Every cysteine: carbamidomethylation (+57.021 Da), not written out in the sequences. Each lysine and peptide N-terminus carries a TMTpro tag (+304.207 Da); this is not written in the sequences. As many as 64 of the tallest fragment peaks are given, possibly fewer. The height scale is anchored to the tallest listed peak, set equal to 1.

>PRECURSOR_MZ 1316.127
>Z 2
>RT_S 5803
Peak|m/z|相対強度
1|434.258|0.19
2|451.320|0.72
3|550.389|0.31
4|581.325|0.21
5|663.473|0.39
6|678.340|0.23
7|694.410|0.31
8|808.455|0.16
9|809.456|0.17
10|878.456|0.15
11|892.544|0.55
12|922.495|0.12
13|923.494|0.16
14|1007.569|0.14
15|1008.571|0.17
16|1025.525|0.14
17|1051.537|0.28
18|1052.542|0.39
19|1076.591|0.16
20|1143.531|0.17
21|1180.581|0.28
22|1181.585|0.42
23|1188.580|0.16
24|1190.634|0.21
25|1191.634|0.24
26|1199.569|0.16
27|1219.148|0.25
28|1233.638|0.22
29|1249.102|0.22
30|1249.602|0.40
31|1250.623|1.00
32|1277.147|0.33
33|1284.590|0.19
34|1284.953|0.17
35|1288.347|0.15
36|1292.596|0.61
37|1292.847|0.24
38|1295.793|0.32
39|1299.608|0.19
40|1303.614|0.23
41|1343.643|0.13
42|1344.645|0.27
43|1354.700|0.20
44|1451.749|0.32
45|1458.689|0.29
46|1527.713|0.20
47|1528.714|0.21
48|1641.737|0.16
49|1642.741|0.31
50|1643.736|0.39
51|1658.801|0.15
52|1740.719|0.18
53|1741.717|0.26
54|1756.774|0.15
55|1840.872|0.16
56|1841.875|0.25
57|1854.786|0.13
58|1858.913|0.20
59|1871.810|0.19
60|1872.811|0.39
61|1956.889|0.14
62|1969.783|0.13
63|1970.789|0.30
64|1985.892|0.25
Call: EFINNEEYNS[+79.9663]DNDIVK [near certain]
Modifications: phosphorylation on S10
Molecular formula: C99[13C]14H174N23[15N]4O42P
Calculated mass: 2630.2398 Da
Bond coverage: 13 of 15
Protein's organism: Plasmodium falciparum
Precursor neutral mass: 2630.239 Da
Order not shown by the fragments: N9-S10, N12-D13
Labelled peaks:
mz,ion
434.258,b1
451.320,y1
550.389,y2
581.325,b2
663.473,y3
694.410,b3
808.455,b4
892.544,y5
922.495,b5
1007.569,y6
1008.571,y6 M+1
1051.537,b6
1076.591,y7-H3PO4
1180.581,b7
1190.634,y8-H3PO4
1191.634,y8-H3PO4 M+1
1343.643,b8
1641.737,b11-H3PO4
1642.741,b11-H3PO4 M+1
1643.736,b11-H3PO4 M+2

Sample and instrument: Biological source: Plasmodium falciparum 3D7. Sample details: strain: 3D7; material: schizonts; treatment: compound 2 for 2 h then washout for 15 min; extract: phosphopeptides (SMOAC TiO2 and Fe-NTA), high pH reversed-phase fraction; tmt mix: PKG-GFP control, pkg T695A and pkg T695E lines (rapamycin treated), 3 biological x 2 technical replicates; fraction: 4. Digestion: trypsin. Setup: Orbitrap Eclipse, CID.